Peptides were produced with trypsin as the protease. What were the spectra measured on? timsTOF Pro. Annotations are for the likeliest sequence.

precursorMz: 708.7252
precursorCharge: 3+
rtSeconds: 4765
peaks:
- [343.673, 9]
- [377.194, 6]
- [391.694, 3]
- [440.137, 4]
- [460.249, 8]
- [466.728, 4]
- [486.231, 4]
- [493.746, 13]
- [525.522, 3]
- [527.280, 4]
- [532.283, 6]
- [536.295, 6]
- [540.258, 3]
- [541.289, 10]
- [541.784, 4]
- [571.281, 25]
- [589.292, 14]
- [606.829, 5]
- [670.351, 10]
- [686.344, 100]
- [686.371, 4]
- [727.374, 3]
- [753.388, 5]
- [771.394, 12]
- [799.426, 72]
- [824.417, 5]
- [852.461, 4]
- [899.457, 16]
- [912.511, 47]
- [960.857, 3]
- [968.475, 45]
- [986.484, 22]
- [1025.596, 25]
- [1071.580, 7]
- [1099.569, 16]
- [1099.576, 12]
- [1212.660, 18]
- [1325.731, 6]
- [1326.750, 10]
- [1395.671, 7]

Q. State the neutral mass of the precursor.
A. Multiplying (m/z − 1.00728) by 3 gives a neutral mass of 2123.154 Da.

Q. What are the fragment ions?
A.
y6(2+)	343.673
b7-18(2+)	377.194
y4	460.249
b9(2+)	493.746
b10-18(2+)	541.289
b5	571.281
y5	589.292
b11(2+)	606.829
b6	670.351
y6	686.344
b7-18	753.388
b7	771.394
y7	799.426
b16-18(2+)	852.461
b8	899.457
y8	912.511
b9-18	968.475
b9	986.484
y9	1025.596
a10	1071.580
b10	1099.576
b11	1212.660
b12	1325.731

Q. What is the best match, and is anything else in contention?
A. GRIDEVTQSLLILPEGVER (high, 99%)

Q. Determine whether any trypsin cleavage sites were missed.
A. Missed after R2; count 1.

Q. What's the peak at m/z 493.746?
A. m/z 493.746 is labelled b9(2+), which refers to the first 9 residues (GRIDEVTQS), charge 2+.

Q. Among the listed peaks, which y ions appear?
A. y4, y5, y6, y7, y8 and y9.